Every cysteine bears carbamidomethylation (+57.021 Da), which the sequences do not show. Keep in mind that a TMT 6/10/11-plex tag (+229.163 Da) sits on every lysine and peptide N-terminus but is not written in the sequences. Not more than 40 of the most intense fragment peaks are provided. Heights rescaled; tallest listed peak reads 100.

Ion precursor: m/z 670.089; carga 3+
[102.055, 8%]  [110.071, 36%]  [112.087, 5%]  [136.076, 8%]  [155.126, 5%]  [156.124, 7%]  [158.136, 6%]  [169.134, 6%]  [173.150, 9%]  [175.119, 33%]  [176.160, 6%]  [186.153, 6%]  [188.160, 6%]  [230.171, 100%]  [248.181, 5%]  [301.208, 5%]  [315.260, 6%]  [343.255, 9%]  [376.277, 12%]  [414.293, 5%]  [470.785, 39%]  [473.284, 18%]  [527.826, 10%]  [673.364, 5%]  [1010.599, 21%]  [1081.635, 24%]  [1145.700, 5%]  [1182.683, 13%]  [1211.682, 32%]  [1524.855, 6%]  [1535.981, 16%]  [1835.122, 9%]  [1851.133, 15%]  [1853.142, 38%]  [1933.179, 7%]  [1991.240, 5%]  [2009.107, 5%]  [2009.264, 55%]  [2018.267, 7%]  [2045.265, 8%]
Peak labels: y1 +R at 175.12, y4 +AIN at 473.28, b1 +L at 343.26, b7 at 1535.98, a1 at 315.26, imm(R-NH3) at 112.09, imm(Y) at 136.08, cleaved tag at 230.17
Putative peptide: LKISYKDAINR
Probability: 90%
Also possible: none in contention
Elemental formula: C83[13C]12H161N20[15N]3O23
Calculated monoisotopic mass: 2007.2449 Da
Matched intensity: 31%
From protein: Desmoplakin (DSP, P15924)
Neutral mass: 2007.245 Da
Residues the ladder does not order: K2-D7, A8-N10

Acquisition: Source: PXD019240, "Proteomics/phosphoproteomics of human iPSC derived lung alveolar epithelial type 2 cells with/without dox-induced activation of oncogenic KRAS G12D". Biological source: Homo sapiens. Digestion protease: trypsin. Instrument: Q Exactive HF-X. These are deconvoluted peaks, so an ion of higher charge, the precursor included, can appear at its 1+ m/z.